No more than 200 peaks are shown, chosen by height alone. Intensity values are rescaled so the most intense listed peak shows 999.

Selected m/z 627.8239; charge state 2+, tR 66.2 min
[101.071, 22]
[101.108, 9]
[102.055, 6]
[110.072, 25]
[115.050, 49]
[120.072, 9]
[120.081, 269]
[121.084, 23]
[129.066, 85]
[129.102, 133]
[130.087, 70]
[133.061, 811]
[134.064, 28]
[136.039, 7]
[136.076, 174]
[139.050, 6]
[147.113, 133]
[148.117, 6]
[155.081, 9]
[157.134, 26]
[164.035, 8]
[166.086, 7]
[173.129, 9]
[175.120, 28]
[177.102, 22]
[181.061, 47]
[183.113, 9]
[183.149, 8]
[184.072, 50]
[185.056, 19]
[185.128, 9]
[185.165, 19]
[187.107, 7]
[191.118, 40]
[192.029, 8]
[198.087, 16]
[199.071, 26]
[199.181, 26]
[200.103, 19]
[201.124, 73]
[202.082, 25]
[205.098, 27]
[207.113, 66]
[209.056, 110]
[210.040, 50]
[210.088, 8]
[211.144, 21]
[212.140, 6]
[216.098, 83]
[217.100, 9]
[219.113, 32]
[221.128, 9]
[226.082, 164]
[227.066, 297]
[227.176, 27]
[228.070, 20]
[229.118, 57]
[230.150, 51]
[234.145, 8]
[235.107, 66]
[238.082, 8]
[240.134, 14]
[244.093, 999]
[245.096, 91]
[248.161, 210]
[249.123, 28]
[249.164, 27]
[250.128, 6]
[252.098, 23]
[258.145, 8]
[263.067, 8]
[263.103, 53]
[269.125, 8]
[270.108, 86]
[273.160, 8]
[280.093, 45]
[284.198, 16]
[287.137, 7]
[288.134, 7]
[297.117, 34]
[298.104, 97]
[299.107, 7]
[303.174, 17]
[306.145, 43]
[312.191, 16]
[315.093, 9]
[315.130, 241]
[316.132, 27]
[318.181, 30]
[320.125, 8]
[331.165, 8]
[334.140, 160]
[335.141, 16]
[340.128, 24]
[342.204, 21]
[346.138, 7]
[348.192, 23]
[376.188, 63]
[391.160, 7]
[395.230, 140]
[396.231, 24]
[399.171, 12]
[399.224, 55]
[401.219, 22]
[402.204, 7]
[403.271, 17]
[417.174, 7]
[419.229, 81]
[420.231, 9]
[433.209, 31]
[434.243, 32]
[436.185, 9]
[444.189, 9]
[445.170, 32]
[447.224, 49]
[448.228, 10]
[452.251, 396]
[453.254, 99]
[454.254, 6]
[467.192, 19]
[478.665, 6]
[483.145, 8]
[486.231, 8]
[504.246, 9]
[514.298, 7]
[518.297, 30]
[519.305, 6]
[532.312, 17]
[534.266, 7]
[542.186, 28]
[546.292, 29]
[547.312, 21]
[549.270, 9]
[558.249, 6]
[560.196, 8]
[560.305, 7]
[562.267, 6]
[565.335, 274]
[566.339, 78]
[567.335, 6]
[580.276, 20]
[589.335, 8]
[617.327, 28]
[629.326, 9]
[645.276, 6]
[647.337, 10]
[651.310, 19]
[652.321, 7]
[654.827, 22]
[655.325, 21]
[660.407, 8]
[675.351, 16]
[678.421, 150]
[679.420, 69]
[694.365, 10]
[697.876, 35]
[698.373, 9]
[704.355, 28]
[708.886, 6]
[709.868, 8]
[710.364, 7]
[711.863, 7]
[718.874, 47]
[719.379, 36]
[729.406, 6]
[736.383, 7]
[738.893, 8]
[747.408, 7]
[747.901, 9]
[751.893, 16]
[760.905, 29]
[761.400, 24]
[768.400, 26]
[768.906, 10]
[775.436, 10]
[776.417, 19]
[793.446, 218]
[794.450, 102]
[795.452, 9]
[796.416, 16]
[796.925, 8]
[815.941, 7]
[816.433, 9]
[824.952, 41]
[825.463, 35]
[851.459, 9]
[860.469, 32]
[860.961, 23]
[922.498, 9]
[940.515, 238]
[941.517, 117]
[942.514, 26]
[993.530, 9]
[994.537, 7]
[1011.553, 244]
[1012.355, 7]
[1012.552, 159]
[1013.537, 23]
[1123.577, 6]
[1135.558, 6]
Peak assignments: y1 147.113, y2 248.161, y3 395.230, y4 452.251, y5 565.335, y6 678.421, y7 793.446, y8 940.515, y9 1011.553, b2 244.093, b3 315.130, y1-H2O 129.102, y1-NH3 130.087, y2-H2O 230.150, y4-H2O 434.243, y6-H2O 660.407, y7-H2O 775.436, y7-NH3 776.417, y8-H2O 922.498, b2-H2O 226.082, b2-NH3 227.066, b3-H2O 297.117, b3-NH3 298.104, b4-H2O 444.189, b4-NH3 445.170, b5-NH3 560.196, a2 216.098, a3 287.137, internal GF-CO 177.102, internal AF-CO 191.118, internal IL-CO 199.181, internal QA 200.103, internal DI-CO 201.124, internal GF 205.098, internal AF 219.113, internal FT-CO 221.128, internal IL 227.176, internal DI 229.118, internal FD-CO 235.107, internal FT 249.123, internal FD 263.103, internal ILG 284.198, internal GFT-H2O 288.134, internal GFT 306.145, internal LGF 318.181, internal AFD 334.140, internal DIL 342.204, internal FDI 376.188, internal DILG 399.224, internal LGFT 419.229, internal AFDI 447.224, Q immonium 101.071, K immonium 101.108, F immonium 120.081, F immonium iso1 121.084, y1 iso1 148.117, a2 iso1 217.100, b2-NH3 iso1 228.070, b2 iso1 245.096, y2 iso1 249.164, internal FT iso1 250.128, b3-NH3 iso1 299.107, b3 iso1 316.132, internal AFD iso1 335.141, y3 iso1 396.231, internal LGFT iso1 420.231, internal AFDI iso1 448.228, y4 iso1 453.254, y4 iso2 454.254, y5 iso1 566.339, y6 iso1 679.420, y7 iso1 794.450, y7 iso2 795.452, y8 iso1 941.517, y8 iso2 942.514, y9 iso1 1012.552
Possible peptides:
#1 DQAFDILGFTK (0.99)
Modified residues: none
Calculated monoisotopic mass: 1253.6292 Da
Matched intensity: 67%
Bonds covered: 9 of 10
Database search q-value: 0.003
Specificity: one end was not made by the enzyme

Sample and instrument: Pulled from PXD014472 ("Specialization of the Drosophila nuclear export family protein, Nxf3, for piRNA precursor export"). organism=Drosophila melanogaster. Ovaries from about 100 w1118 flies lysed in RIPA buffer, Nxf3 immunoprecipitated with an antibody on protein A/G magnetic beads, trypsin-digested on beads, analysed on a Q Exactive HF and searched with SequestHT in Proteome Discoverer 2.2. The sample: strain: w1118; material: ovary; genotype: wild type (control); time: 3-5 days old; treatment: Nxf3 immunoprecipitation; extract: anti-Nxf3 immunoprecipitate, on-bead trypsin digest. The digest was prepared with trypsin. Instrument and fragmentation method: Q Exactive HF, HCD.